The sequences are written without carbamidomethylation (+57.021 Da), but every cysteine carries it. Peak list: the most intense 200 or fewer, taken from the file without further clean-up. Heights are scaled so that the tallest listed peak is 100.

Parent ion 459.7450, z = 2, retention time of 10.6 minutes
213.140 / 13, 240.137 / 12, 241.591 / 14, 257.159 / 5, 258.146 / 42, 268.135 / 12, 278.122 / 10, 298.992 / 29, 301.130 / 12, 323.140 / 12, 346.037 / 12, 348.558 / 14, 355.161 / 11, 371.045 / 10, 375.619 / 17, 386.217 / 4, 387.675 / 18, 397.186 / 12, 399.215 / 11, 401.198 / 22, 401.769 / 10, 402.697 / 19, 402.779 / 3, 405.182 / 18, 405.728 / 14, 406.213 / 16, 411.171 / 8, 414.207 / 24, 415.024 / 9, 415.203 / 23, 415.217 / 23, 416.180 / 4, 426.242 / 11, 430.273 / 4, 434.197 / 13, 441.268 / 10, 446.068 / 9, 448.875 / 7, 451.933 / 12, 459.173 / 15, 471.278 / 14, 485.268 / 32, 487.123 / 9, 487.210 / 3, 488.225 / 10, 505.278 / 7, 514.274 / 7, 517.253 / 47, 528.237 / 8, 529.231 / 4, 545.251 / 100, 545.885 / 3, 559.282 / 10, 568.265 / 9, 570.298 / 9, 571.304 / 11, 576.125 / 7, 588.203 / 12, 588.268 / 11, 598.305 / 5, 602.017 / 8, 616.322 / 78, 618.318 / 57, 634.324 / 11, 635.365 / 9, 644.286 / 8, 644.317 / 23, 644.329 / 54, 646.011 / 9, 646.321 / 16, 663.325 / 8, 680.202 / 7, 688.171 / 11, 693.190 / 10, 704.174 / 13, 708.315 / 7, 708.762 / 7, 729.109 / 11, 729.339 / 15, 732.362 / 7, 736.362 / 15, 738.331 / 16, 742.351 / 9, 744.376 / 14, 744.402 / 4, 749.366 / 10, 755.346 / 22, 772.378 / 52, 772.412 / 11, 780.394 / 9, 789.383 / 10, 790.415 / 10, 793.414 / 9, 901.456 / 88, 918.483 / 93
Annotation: y4 at 505.278, y5 +E at 634.324, b3 +RQE at 414.207, b4 +M at 545.251, b5 +V at 644.317, b6 +Q at 772.378, y2-H2O at 257.159, y2-NH3 at 258.146, y6-H2O at 744.376, b2-NH3 at 268.135, b3-NH3 at 397.186, b6-NH3 at 755.346, a3 at 386.217, a4 at 517.253, a5 at 616.322, prec at 918.483
Hits: {"RQEMVQK": 0.95}
PTMs: none | Chemical formula: C37H67N13O12S | Calculated monoisotopic mass: 917.4753 Da | Precursor error: +0.2 ppm | Matched intensity: 34% | Backbone bonds with an ion: 5 of 6 | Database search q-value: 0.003 | Observed mass: 917.475 Da | Peptide ends: one end was not made by the enzyme | Order not shown by the fragments: R1-Q2

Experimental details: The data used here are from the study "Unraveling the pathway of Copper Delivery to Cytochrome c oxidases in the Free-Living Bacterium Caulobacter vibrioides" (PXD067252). Sample: Caulobacter vibrioides NA1000. Sample conditions: strain: NA1000; material: whole cells. The digestion used trypsin. The data come from timsTOF Pro.